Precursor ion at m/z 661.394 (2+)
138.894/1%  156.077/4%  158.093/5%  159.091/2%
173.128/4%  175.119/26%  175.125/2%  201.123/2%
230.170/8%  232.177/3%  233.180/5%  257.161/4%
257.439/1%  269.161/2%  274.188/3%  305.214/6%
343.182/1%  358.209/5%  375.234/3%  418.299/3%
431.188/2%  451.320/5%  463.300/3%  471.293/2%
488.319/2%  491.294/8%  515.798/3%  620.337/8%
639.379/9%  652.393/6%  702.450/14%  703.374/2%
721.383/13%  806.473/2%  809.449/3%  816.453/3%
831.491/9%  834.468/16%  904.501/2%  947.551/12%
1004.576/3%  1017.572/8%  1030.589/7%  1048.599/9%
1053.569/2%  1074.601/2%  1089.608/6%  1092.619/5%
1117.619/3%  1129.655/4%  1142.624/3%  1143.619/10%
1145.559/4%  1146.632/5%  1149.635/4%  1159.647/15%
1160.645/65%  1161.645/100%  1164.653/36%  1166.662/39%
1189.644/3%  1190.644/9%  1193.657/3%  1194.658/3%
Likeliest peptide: (+304.21)-WETLLTVR
Chance of being right: 0.99
Chemical formula: C55[13C]7H101N13[15N]2O16
Theoretical neutral mass: 1320.7726 Da
Bonds covered: 7 of 7
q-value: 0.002
Taxon: Mus musculus
Precursor neutral mass: 1320.773 Da
Stretches of unproven order: none
Peak assignments:
138.894/1% [?]  156.077/4% [?]  158.093/5% [y1-NH3]  159.091/2% [immonium W]
173.128/4% [?]  175.119/26% [y1]  175.125/2% [?]  201.123/2% [?]
230.170/8% [?]  232.177/3% [?]  233.180/5% [?]  257.161/4% [y2-NH3]
257.439/1% [?]  269.161/2% [?]  274.188/3% [y2]  305.214/6% [cleaved tag]
343.182/1% [?]  358.209/5% [y3-NH3]  375.234/3% [y3]  418.299/3% [?]
431.188/2% [?]  451.320/5% [?]  463.300/3% [a1]  471.293/2% [y4-NH3]
488.319/2% [y4]  491.294/8% [b1]  515.798/3% [?]  620.337/8% [b2]
639.379/9% [?]  652.393/6% [p-H2O++]  702.450/14% [y6]  703.374/2% [b3-H2O]
721.383/13% [b3]  806.473/2% [a4]  809.449/3% [?]  816.453/3% [b4-H2O]
831.491/9% [y7]  834.468/16% [b4]  904.501/2% [?]  947.551/12% [b5]
1004.576/3% [?]  1017.572/8% [?]  1030.589/7% [b6-H2O]  1048.599/9% [b6]
1053.569/2% [?]  1074.601/2% [?]  1089.608/6% [?]  1092.619/5% [?]
1117.619/3% [?]  1129.655/4% [b7-H2O]  1142.624/3% [?]  1143.619/10% [?]
1145.559/4% [?]  1146.632/5% [?]  1149.635/4% [?]  1159.647/15% [?]
1160.645/65% [?]  1161.645/100% [?]  1164.653/36% [?]  1166.662/39% [?]
1189.644/3% [?]  1190.644/9% [?]  1193.657/3% [?]  1194.658/3% [?]

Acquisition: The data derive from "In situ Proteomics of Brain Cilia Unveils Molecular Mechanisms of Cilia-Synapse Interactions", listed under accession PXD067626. The biological material was derived from Mus musculus. Proteolytic enzyme: trypsin. The spectra were recorded with HCD fragmentation.